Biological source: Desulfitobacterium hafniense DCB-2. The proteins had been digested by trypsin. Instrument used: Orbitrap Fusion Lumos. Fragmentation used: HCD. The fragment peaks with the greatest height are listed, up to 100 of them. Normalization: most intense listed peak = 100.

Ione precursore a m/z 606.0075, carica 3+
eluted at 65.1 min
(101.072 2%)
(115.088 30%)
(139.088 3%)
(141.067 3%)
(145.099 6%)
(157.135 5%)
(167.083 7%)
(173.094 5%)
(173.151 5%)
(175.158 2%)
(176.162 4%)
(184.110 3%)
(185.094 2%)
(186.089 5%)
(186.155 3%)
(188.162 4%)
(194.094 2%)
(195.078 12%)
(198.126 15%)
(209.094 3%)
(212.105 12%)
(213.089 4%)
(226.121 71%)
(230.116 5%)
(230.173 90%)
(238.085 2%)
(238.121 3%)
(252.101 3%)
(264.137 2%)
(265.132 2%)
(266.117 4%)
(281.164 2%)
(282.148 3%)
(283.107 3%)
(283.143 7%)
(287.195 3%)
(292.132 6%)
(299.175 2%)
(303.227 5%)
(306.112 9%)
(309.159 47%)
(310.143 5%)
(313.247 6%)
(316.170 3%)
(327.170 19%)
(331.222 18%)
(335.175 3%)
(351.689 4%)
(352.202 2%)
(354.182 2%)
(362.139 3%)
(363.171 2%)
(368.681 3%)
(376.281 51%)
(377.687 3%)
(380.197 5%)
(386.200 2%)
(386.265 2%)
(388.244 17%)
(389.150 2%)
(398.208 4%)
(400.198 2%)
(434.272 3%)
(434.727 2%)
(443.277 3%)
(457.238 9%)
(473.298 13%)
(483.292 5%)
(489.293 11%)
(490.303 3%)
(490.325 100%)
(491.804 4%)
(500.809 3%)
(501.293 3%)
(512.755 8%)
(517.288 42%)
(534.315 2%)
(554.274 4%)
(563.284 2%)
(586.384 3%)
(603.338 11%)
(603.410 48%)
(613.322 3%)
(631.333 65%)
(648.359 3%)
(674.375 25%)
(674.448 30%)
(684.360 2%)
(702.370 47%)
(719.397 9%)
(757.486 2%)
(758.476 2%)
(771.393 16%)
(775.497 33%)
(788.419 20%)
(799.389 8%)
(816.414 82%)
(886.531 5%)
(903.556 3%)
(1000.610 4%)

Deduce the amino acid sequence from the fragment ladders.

The precursor ion (m/z 606.0075, charge 3+) has a neutral mass of 1815.001 Da.

We read the y series from the C-terminus, starting from water plus a proton (19.018):
y1 376.281: +357.263 = K(+229.16)
y2 490.325: +114.044 = N
y3 603.410: +113.085 = L/I
y4 674.448: +71.038 = A
y5 775.497: +101.049 = T
y6 903.556: +128.059 = Q
y7 1000.610: +97.054 = P
Final y -> MH+: 815.40 = residues left unassigned

Here is the b series, read from the N-terminus and starting from a proton (1.007):
b1 331.222: +330.215 = T with the terminal +229.16
b2 388.244: +57.022 = G
b3 517.288: +129.044 = E
b4 631.333: +114.045 = N
b5 702.370: +71.037 = A
b6 816.414: +114.044 = N

The matching sequence is (tmt)-TGENANPQTALNK(tmt), which has a calculated mass of 1814.989 Da. The ladders do not distinguish L from I.

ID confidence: 99%
Marked peaks:
Q immonium 101.072
int TA-CO 145.099
int TA 173.094
int NP-CO 184.110
int NA 186.089
int PQ-CO 198.126
int NP 212.105
int PQ 226.121
int QT 230.116
intact tag 230.173
int ANP 283.143
int ALN 299.175
a1 303.227
int PQT-H2O 309.159
int PQT 327.170
b1 331.222
y1 376.281
b2 388.244
int PQTA 398.208
y6-H2O^2+ 443.277
y2-NH3 473.298
a3 489.293
y2 490.325
y7-H2O^2+ 491.804
y7^2+ 500.809
b3 517.288
y3-NH3 586.384
a4 603.338
y3 603.410
b4-H2O 613.322
b4 631.333
a5 674.375
y4 674.448
b5-H2O 684.360
b5 702.370
y5-H2O 757.486
y5-NH3 758.476
y5 775.497
a6 788.419
b6-NH3 799.389
b6 816.414
y6-NH3 886.531
y6 903.556
y7 1000.610